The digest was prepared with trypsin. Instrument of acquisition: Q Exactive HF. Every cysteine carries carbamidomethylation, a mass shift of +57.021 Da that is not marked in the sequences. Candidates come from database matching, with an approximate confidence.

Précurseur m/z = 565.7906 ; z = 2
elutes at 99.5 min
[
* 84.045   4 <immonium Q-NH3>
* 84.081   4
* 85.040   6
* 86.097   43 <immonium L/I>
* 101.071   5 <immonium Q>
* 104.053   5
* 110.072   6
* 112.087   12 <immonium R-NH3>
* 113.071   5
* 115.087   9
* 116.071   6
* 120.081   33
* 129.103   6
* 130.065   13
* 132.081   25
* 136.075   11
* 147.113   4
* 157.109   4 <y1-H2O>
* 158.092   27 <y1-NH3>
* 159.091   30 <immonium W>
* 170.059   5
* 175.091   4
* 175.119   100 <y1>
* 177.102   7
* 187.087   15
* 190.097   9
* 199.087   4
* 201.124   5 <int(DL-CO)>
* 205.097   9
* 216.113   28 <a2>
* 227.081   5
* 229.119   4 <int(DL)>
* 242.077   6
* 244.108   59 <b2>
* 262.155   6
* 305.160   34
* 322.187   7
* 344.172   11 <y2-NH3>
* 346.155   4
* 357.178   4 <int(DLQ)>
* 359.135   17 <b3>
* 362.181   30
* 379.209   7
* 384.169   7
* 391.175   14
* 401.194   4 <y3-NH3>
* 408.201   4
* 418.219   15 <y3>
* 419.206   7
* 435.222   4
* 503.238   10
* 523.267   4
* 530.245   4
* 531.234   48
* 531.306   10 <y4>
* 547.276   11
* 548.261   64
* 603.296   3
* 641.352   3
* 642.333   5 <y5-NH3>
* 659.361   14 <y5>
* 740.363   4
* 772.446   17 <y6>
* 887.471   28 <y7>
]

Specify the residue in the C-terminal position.
Arginine, R.

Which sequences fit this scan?
1. GWDLQIGWR | confident, 99%

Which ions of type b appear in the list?
b2 and b3.

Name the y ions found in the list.
y1, y3, y4, y5, y6 and y7.

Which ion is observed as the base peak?
mz=175.119; ion=y1; description=the last residue (R), charge 1+